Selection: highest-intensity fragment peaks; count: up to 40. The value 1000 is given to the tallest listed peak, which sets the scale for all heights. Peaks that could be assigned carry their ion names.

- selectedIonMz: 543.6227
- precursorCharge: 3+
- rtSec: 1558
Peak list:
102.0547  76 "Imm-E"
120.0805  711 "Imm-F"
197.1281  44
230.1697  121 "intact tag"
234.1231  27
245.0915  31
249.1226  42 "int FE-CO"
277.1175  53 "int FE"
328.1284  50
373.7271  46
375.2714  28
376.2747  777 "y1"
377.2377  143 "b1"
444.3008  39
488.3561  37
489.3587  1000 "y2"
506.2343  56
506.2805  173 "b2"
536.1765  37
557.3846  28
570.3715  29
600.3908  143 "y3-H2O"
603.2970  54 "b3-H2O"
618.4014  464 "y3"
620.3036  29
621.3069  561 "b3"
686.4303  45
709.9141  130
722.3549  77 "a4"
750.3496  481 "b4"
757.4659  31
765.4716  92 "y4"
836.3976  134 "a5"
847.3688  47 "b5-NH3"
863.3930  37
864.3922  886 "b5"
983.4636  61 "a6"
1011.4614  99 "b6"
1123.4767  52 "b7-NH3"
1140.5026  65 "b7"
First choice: [+229.1629]-FEDENFELK[+229.1629] [99%]
Mods: a TMT 6/10/11-plex tag on the N-terminus and a TMT 6/10/11-plex tag on K9; Molecular formula: C69[13C]8H115N13[15N]2O23; Monoisotopic mass: 1627.8499 Da; Mass error: -2.2 ppm; Intensity explained: 90%; Bond coverage: 8 of 8; Observed mass: 1627.846 Da

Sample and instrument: Taxonomy: Thermochaetoides thermophila. Mycelium ground in liquid nitrogen, phenol extraction, trypsin digestion, TMT-10plex labelling, high-pH reversed-phase fractionation; HILIC glycopeptide enrichment with PNGase F deglycosylation; nanoLC-MS/MS data-dependent acquisition on Orbitrap. Sample details: strain: CGMCC 3.17990; material: mycelium; medium: CCM medium; time: 3 days growth; temperature: 30, 50 and 55 °C mixed in one TMT set; fraction: 5. Peptides were generated by digestion with trypsin. Note that the data were acquired on Q Exactive Plus with HCD fragmentation.